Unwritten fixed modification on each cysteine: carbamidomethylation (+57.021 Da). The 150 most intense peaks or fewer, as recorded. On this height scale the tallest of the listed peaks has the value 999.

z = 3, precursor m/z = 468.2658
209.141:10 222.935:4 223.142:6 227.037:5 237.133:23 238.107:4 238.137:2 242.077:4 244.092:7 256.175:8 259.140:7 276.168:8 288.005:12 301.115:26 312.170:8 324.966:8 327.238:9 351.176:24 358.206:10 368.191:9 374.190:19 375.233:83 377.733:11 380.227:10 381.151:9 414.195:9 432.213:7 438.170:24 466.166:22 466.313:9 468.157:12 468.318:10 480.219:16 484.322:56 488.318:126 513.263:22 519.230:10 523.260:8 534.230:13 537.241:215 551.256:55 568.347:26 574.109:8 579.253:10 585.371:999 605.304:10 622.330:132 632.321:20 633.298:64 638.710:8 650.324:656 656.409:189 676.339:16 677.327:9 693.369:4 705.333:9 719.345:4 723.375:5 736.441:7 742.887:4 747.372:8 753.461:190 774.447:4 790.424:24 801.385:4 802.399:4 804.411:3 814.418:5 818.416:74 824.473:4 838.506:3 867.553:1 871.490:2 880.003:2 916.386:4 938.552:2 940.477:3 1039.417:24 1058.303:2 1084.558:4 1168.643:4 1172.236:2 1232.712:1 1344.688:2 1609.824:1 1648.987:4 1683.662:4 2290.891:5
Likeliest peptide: unidentified
Precursor neutral mass: 1401.776 Da

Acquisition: The sample was obtained from Mus musculus. Peptides were produced with trypsin as the protease. Note that the instrument was timsTOF Pro. Peaks come from MaxQuant's processed lists, in which most multiply charged fragments are given as 1+.